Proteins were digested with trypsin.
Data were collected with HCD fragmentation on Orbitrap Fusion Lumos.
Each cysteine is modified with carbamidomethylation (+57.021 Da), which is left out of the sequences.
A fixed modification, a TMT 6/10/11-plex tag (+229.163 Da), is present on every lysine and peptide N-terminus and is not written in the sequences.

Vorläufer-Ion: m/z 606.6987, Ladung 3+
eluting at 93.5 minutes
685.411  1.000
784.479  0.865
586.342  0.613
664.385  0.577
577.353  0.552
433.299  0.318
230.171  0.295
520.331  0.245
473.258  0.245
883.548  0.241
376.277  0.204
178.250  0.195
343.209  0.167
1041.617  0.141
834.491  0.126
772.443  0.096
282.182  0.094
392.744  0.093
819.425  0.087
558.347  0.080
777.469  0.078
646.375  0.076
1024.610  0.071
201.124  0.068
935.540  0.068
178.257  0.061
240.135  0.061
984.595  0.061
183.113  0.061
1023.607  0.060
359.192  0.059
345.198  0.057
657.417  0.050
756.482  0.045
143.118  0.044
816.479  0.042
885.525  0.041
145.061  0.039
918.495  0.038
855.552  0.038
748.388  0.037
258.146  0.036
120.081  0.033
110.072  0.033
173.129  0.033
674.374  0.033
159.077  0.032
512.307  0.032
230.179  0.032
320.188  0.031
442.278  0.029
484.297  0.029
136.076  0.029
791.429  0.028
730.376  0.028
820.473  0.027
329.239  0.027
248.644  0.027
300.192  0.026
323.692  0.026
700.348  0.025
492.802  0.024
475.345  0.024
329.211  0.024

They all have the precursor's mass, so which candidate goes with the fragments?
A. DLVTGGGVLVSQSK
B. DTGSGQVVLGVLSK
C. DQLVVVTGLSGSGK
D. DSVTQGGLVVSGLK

Select C (DQLVVVTGLSGSGK).

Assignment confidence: 99%
Annotation:
y1 376.277
y2 433.299
y3 520.331
y4 577.353
y5 664.385
y6 777.469
y7 834.491
y8 935.540
b1 345.198
b2 473.258
b3 586.342
b4 685.411
b5 784.479
b6 883.548
b7 984.595
b8 1041.617
y5-H2O 646.375
y5-H2O 2+ 323.692
y7-H2O 816.479
b8-H2O 1023.607
a3 558.347
a4 657.417
a5 756.482
a6 855.552
internal SG 145.061
internal TG 159.077
internal VT-CO 173.129
internal VT-H2O 183.113
internal VT 201.124
internal VTG-H2O 240.135
internal VTG 258.146
internal VVT-H2O 282.182
internal VVT 300.192
internal TGLS 359.192
cleaved tag 230.171
b8-H2O isotope 1024.610